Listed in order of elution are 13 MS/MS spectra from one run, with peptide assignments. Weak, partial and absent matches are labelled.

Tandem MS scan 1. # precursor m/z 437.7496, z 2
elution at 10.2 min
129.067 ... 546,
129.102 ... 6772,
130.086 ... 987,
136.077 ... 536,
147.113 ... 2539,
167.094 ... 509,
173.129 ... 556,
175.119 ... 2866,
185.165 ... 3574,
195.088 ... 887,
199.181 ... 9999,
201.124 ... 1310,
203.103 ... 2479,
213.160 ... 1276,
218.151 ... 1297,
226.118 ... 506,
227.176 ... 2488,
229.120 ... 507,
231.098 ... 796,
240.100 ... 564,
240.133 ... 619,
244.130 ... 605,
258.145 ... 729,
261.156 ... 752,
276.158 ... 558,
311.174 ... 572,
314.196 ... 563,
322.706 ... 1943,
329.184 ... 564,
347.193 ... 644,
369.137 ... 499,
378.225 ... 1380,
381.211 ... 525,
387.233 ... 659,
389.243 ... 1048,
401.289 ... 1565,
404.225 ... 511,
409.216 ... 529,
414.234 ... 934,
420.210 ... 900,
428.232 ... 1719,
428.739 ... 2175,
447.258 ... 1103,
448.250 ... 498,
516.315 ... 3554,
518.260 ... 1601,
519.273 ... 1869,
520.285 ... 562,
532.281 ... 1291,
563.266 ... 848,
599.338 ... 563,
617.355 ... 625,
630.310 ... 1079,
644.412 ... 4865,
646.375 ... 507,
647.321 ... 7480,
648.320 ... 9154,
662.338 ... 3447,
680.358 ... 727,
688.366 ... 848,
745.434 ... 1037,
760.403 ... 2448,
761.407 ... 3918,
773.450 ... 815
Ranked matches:
1. IIETAEAK	90%
Modifications: none | Bond coverage: 6 of 7 | Source protein: Cellulase (Celly_0304, F0RHN0)
Labelled peaks:
m/z 147.113: y_1
m/z 218.151: y_2
m/z 347.193: y_3
m/z 519.273: y_5
m/z 648.320: y_6
m/z 761.407: y_7
m/z 381.211: y_7(2+)
m/z 227.176: b_2
m/z 129.102: y_1-H2O
m/z 130.086: y_1-NH3
m/z 201.124: y_2-NH3
m/z 329.184: y_3-H2O
m/z 630.310: y_6-H2O
m/z 199.181: a_2
m/z 428.739: p-H2O(2+)

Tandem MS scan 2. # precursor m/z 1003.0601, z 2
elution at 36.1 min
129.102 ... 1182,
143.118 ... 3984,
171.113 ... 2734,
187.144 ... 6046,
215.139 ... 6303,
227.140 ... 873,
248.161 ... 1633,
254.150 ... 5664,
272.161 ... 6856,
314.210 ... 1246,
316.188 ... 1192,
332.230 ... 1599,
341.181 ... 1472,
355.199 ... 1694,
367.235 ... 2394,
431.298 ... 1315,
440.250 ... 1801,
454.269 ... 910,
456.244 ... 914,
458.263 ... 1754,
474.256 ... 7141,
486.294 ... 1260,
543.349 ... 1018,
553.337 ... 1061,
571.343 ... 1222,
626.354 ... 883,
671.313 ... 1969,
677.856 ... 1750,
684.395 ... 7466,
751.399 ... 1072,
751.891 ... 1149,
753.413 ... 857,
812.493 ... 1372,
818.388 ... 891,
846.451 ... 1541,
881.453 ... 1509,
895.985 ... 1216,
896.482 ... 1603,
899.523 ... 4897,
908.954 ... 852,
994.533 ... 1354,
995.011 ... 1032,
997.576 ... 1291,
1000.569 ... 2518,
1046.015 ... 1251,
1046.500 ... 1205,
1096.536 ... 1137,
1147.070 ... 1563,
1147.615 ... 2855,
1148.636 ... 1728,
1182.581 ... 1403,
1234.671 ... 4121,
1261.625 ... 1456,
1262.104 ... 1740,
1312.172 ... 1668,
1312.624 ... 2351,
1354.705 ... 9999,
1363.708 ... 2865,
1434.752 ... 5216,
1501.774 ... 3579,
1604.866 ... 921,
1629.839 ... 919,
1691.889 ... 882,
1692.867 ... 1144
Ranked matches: unknown

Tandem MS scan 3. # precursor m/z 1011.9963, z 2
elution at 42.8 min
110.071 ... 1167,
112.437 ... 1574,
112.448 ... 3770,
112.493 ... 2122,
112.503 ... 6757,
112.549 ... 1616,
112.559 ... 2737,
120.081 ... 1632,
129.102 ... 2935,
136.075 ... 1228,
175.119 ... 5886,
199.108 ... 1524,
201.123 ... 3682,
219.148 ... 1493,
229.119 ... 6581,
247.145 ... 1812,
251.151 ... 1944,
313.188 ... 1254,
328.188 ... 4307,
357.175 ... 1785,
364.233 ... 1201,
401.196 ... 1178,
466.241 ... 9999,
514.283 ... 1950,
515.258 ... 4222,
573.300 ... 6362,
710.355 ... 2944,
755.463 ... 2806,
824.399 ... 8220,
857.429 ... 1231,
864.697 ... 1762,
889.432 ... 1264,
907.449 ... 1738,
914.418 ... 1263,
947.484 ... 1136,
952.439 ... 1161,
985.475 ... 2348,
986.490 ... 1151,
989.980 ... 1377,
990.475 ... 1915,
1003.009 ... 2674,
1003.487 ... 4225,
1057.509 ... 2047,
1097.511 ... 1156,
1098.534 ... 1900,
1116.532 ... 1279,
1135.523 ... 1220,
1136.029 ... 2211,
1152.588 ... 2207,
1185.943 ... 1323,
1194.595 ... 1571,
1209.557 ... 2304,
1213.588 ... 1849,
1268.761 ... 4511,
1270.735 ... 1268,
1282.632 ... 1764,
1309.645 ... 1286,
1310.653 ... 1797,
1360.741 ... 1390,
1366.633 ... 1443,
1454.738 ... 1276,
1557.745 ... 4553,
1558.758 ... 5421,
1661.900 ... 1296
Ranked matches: unknown
Part of the spectrum fits: DLVYTPNAHTVVIDLENGEKVNAVIQDIQFHPVSDR/4 at m/z 1012.28, with y_1 175.119, b_2 229.119, b_3 328.188, y_5 573.300, y_6 710.355, y_7 857.429, y_12 1454.738

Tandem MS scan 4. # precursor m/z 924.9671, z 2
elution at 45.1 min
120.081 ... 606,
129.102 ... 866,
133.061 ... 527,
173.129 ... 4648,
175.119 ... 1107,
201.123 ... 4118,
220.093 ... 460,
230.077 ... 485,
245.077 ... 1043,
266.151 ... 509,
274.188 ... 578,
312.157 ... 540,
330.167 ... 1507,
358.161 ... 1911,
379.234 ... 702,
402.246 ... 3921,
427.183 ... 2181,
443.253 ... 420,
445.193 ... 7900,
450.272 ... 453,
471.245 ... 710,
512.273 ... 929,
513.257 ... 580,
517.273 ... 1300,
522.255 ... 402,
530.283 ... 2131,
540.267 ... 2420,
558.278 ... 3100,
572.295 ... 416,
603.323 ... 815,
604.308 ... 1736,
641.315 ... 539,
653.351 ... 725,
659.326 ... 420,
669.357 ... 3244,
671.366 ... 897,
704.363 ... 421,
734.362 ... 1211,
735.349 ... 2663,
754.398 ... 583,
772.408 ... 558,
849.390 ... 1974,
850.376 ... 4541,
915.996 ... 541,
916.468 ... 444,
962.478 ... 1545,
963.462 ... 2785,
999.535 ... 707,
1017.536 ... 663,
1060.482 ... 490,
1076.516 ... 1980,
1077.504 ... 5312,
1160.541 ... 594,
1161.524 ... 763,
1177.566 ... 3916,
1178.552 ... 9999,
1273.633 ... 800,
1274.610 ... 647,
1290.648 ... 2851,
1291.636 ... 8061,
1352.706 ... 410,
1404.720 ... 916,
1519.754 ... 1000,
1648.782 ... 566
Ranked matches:
1. EFVSQILEAYPPAIASN	35%
Labelled peaks:
m/z 133.061: y_1
m/z 220.093: y_2
m/z 669.357: y_7
m/z 704.363: b_6
m/z 1017.536: b_9
m/z 916.468: p-NH3(2+)
m/z 120.081: F immonium

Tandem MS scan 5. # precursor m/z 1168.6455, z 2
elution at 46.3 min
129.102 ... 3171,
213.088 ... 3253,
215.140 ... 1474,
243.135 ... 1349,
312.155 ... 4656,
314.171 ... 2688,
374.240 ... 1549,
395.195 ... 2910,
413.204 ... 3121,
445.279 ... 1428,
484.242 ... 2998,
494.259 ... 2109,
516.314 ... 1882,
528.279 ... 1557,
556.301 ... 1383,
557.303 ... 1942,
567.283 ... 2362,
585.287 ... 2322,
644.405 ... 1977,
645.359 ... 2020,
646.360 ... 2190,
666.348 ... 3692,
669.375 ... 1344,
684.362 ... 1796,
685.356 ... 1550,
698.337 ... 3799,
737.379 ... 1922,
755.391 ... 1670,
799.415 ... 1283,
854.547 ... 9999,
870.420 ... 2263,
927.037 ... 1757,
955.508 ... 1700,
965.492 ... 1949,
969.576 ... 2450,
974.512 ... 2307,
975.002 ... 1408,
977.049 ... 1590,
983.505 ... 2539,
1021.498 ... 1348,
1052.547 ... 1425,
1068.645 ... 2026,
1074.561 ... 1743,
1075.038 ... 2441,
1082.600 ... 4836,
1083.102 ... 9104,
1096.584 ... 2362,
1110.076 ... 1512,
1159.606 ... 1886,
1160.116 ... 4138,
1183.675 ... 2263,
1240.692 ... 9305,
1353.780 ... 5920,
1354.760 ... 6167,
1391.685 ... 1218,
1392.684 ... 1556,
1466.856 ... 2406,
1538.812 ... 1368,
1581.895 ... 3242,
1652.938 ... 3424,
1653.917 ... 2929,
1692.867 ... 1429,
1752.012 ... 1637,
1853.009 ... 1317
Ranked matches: none found

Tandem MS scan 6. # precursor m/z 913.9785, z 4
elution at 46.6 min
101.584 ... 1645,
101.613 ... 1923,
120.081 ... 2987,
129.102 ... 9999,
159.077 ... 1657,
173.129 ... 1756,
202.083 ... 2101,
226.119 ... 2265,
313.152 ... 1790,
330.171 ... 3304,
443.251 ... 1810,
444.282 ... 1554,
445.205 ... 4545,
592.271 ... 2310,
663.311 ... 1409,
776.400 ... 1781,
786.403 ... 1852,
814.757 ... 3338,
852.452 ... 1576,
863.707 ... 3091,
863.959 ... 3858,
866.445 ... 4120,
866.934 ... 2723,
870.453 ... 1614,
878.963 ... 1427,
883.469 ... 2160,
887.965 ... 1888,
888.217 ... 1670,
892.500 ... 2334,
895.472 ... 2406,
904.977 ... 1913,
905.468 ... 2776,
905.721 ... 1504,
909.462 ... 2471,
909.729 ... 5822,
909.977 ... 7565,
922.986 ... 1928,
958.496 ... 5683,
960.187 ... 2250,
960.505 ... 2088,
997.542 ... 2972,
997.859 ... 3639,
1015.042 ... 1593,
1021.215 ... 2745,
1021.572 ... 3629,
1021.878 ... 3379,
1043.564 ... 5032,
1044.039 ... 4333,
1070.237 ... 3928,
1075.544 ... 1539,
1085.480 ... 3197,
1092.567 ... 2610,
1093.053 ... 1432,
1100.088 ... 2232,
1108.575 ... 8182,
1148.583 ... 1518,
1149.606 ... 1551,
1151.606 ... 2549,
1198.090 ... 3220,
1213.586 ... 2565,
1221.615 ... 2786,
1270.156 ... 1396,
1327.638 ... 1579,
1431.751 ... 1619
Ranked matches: unknown

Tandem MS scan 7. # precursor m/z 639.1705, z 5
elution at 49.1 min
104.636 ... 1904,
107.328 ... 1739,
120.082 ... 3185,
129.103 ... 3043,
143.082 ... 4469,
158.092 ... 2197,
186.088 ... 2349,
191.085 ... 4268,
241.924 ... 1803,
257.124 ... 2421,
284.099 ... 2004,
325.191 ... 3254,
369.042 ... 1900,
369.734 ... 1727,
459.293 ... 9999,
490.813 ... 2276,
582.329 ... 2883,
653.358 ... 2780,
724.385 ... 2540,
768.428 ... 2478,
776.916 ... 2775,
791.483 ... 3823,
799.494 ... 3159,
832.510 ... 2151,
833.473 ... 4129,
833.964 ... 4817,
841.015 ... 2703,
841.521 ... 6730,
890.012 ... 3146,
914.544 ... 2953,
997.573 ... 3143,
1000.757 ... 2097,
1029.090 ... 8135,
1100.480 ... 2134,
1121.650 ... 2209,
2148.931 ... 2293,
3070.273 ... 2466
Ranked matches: no confident match

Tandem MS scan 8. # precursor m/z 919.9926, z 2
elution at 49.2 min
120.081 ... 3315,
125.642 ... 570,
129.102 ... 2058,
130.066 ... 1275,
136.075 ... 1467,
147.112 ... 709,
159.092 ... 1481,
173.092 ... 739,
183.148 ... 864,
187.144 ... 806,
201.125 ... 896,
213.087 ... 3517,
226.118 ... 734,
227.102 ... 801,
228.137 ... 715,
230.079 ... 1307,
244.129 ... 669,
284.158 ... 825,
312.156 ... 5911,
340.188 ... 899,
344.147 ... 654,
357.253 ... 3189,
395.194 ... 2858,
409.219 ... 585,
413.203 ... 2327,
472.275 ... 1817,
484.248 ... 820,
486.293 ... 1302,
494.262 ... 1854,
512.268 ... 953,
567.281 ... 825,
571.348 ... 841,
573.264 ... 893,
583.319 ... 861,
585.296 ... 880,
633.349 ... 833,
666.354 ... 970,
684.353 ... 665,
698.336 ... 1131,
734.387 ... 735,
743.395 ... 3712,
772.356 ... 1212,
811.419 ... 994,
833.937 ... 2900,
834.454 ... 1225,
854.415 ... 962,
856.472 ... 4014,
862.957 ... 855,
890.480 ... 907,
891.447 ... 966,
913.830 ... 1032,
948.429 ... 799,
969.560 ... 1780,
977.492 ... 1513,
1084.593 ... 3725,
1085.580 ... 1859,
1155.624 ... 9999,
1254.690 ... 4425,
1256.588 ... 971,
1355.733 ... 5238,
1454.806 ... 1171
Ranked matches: unidentified

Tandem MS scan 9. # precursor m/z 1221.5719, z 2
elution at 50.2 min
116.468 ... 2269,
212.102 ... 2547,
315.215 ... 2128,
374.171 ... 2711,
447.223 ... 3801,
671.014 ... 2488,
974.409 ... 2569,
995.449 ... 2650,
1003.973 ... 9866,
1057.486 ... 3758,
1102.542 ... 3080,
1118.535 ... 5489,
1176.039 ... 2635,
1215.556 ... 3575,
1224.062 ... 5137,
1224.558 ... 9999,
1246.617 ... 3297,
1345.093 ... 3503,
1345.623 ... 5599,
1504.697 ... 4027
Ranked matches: no reliable match

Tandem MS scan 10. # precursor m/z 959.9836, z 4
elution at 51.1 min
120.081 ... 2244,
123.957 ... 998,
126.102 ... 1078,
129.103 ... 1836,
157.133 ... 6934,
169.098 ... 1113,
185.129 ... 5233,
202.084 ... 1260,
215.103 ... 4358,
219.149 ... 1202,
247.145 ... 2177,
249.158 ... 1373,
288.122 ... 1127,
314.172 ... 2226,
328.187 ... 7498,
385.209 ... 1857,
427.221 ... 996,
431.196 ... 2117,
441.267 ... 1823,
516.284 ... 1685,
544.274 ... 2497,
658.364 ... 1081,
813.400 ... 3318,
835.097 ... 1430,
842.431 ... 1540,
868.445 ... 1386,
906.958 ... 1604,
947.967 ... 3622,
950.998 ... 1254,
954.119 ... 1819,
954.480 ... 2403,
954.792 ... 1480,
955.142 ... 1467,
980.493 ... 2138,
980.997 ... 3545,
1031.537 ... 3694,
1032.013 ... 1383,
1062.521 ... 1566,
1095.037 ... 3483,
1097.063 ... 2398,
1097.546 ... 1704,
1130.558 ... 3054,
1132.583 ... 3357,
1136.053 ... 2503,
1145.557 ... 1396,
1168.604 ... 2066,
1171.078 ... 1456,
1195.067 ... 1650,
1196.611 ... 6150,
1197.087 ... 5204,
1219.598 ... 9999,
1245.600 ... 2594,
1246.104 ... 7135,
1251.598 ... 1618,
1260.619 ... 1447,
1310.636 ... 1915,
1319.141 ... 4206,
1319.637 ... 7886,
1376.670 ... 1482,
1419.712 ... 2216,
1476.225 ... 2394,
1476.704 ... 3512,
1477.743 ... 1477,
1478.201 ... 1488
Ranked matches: no peptide assigned

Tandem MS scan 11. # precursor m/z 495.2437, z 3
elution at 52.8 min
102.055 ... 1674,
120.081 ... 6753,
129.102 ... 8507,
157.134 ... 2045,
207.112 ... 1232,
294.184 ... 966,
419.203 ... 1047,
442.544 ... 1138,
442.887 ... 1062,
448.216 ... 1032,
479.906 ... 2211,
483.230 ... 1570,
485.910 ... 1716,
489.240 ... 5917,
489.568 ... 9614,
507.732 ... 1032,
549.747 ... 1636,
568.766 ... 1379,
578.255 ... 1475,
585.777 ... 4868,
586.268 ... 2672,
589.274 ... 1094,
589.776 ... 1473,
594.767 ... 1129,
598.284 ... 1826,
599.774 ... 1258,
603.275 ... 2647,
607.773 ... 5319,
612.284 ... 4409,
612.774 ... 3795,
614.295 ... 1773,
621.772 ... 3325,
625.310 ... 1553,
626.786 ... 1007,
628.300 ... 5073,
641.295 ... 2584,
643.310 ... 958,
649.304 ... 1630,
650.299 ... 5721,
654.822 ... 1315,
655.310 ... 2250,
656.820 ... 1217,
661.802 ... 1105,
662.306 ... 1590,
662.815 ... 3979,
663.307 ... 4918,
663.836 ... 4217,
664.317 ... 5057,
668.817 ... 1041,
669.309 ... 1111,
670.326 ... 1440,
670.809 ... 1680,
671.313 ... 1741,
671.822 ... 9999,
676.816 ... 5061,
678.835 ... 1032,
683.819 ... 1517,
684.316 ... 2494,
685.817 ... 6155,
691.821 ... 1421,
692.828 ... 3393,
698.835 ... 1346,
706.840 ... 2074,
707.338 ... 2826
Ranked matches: unknown

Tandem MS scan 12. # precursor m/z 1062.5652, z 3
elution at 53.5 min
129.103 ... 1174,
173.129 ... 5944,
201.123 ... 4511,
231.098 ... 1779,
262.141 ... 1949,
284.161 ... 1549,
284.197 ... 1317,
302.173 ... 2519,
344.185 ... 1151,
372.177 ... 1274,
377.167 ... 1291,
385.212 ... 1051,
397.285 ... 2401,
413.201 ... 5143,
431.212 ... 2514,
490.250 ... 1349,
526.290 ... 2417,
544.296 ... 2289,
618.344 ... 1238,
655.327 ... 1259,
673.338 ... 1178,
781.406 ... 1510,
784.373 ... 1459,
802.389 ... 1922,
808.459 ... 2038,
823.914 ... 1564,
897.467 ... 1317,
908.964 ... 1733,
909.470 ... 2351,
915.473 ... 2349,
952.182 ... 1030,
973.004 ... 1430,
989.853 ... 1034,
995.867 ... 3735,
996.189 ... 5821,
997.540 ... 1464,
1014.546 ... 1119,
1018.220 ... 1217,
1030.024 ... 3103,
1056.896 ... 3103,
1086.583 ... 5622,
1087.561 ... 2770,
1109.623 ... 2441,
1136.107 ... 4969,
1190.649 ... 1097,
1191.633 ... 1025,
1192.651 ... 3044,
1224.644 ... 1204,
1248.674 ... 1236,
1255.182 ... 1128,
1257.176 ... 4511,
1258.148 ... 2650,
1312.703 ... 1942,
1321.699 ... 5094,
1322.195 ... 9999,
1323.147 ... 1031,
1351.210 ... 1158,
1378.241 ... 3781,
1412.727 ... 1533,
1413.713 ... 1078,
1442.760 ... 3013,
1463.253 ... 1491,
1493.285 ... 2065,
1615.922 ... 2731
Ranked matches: none found

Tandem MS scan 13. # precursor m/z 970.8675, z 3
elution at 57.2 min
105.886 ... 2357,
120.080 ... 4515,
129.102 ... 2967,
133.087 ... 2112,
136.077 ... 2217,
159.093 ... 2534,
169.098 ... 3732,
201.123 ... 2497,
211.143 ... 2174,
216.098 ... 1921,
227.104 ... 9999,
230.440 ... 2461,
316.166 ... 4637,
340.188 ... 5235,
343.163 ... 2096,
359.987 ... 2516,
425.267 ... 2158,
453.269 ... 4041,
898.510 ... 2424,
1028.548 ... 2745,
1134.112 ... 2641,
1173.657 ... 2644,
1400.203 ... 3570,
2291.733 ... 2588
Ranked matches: unassigned

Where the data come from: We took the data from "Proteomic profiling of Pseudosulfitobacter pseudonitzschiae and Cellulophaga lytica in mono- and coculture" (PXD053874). The study's record names Cellulophaga lytica and Pseudosulfitobacter pseudonitzschiae. The study examines how coculture on agar affects the proteomes of the marine bacteria Pseudosulfitobacter pseudonitzschiae SW and Cellulophaga lytica PlyA2, which interact through microbial hitchhiking. Monocultures of each strain and cocultures were grown on rich marine agar, with four biological replicate plates per condition, and analysed by label-free shotgun proteomics. Sample details: material: cells from agar colonies; medium: RMAR agar (1.2% agar). The digesting enzyme was trypsin. Instrument used: Orbitrap Exploris 480. Fragmentation used: HCD.